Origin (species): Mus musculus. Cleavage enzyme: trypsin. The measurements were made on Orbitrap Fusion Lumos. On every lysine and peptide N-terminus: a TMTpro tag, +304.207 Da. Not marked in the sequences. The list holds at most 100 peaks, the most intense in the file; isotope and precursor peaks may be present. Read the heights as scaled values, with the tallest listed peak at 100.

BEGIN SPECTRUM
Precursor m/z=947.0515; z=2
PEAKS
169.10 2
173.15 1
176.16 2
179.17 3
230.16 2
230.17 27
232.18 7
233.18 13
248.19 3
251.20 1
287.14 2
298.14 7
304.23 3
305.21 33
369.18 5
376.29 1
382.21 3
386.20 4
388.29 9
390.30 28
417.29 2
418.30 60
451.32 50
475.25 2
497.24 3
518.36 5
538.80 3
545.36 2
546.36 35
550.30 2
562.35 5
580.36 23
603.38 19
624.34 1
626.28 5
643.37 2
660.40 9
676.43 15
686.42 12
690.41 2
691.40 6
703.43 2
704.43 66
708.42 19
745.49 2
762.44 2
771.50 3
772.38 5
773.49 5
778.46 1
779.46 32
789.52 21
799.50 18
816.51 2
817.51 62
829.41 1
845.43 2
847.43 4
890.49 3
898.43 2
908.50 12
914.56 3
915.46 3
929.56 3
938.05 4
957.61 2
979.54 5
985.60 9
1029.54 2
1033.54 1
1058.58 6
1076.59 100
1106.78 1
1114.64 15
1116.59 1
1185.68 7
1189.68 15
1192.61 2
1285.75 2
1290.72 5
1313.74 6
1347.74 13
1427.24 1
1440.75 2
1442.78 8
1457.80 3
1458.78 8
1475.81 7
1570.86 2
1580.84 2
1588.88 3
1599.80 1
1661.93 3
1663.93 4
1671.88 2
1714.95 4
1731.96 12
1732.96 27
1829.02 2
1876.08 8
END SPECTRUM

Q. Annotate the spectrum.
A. y1 +K at 451.32, y2 +E at 580.36, y3 +Q at 708.42, y4 +A at 779.46, y5 +E at 908.50, y6 +A at 979.54, y7 +P at 1076.59, y7^2 at 538.80, y8 +L at 1189.68, y9 +T at 1290.72, y10 +G at 1347.74, y11 +Q at 1475.81, b1 +L at 418.30, b2 +Q at 546.36, b3 +G at 603.38, b4 +T at 704.43, b5 +L at 817.51, b6 +P at 914.56, b7 +A at 985.60, b8 +E at 1114.64, b9 +A at 1185.68, b10 +Q at 1313.74, b11 +E at 1442.78, y2-18 at 562.35, y3-18 at 690.41, y3-17 at 691.40, y4-17 at 762.44, y5-18 at 890.49, y7-18 at 1058.58, y11-18 at 1457.80, y11-17 at 1458.78, b4-18 at 686.42, b5-18 at 799.50, a1 at 390.30, a2 at 518.36, a4 at 676.43, a5 at 789.52, a7 at 957.61, precursor-18^2 at 938.05, int(PA) at 169.10, int(QGT) at 287.14, int(PAE) at 298.14, int(PAEA) at 369.18, int(PAEAQ) at 497.24, int(PAEAQE) at 626.28, whole tag at 305.21

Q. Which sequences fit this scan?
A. LQGTLPAEAQEK
ID confidence: 99%